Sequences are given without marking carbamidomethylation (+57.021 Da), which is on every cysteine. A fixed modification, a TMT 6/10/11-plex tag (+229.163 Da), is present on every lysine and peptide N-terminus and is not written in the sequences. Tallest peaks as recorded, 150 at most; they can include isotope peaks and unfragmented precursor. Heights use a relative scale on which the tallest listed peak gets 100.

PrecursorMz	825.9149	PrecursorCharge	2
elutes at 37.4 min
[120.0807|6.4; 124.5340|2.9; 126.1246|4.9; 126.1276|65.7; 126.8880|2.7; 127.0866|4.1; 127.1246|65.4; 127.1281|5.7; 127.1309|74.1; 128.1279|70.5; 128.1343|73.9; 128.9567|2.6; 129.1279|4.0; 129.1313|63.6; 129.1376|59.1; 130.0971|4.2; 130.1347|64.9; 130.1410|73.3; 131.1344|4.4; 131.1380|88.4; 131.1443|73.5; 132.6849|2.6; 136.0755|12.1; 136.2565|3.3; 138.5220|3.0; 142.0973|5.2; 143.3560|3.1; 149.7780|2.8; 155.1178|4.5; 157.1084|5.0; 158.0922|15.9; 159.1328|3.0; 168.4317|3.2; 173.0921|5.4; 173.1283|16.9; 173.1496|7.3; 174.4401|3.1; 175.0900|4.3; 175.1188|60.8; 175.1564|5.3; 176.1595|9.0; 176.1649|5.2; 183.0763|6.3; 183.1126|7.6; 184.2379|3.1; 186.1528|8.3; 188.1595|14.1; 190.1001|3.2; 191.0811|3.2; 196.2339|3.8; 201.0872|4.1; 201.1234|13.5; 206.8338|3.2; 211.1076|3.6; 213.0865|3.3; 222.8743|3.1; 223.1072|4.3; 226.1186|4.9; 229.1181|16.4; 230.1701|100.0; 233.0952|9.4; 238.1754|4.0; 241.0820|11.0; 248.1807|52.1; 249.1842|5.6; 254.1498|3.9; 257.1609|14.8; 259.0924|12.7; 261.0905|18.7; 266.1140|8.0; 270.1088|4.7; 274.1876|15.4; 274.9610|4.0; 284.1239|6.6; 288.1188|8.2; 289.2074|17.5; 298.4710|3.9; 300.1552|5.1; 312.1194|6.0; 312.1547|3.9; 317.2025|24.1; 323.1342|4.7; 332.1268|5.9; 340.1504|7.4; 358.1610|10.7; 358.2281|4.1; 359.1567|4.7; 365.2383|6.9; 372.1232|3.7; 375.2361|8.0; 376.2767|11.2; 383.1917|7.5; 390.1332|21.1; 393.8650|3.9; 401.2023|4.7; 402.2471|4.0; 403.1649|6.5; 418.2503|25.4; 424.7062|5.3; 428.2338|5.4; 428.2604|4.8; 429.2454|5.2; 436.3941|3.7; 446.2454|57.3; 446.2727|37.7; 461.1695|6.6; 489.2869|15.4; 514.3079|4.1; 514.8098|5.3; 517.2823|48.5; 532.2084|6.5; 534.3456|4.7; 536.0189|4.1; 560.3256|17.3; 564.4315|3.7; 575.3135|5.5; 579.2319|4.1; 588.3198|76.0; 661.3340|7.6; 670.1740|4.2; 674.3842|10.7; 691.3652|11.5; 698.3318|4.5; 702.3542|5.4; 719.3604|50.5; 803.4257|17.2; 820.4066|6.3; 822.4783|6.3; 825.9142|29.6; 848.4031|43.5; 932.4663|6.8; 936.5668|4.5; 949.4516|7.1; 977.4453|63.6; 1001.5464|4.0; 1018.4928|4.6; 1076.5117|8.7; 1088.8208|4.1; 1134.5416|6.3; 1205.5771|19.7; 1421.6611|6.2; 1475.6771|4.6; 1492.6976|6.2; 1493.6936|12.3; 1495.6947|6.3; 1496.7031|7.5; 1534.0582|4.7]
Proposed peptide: SEAAMEEVEATVR (near certain)
Modified residues: only the fixed ones; Molecular formula: C65[13C]4H116N17[15N]O26S; Calculated monoisotopic mass: 1649.8133 Da; Explained intensity: 80%; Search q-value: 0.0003; Order not shown by the fragments: none
Ions assigned: reporter ion at 126.1246, reporter ion at 126.1276, reporter ion at 127.1246, reporter ion at 127.1281, reporter ion at 127.1309, reporter ion at 128.1279, reporter ion at 128.1343, reporter ion at 129.1279, reporter ion at 129.1313, reporter ion at 129.1376, reporter ion at 130.1347, reporter ion at 130.1410, reporter ion at 131.1344, reporter ion at 131.1380, reporter ion at 131.1443, y1-H2O+ at 157.1084, y1-NH3+ at 158.0922, AT internal at 173.0921, TV-CO internal at 173.1283, y1+ at 175.1188, EA-H2O internal at 183.0763, TV-H2O internal at 183.1126, EA internal at 201.0872, TV internal at 201.1234, EV-H2O internal at 211.1076, EV internal at 229.1181, cleaved tag at 230.1701, ME-CO internal at 233.0952, EE-H2O internal at 241.0820, y2-NH3+ at 257.1609, EE internal at 259.0924, ME internal at 261.0905, y2+ at 274.1876, a1+ at 289.2074, VEA internal at 300.1552, b1+ at 317.2025, AME internal at 332.1268, EEV-H2O internal at 340.1504, EEV internal at 358.1610, MEE-H2O internal at 372.1232, y3+ at 375.2361, MEE internal at 390.1332, VEAT internal at 401.2023, EAAM internal at 403.1649, a2+ at 418.2503, b2-H2O+ at 428.2338, y4-H2O+ at 428.2604, y4-NH3+ at 429.2454, b2+ at 446.2454, y4+ at 446.2727, AMEE internal at 461.1695, a3+ at 489.2869, b3+ at 517.2823, a4+ at 560.3256, y5+ at 575.3135, b4+ at 588.3198, y6+ at 674.3842, a5+ at 691.3652, b5+ at 719.3604, y7+ at 803.4257, a6+ at 820.4066, precursor++ at 825.9142, b6+ at 848.4031, y8+ at 932.4663, a7+ at 949.4516, b7+ at 977.4453, b8+ at 1076.5117, y10+ at 1134.5416

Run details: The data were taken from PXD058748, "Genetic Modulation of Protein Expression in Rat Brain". Organism(s): Rattus norvegicus. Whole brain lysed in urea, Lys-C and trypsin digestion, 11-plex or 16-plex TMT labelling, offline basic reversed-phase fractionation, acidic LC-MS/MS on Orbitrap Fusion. Experimental condition: material: whole brain. Enzyme: trypsin. Note that the data were acquired on Orbitrap Fusion with HCD fragmentation.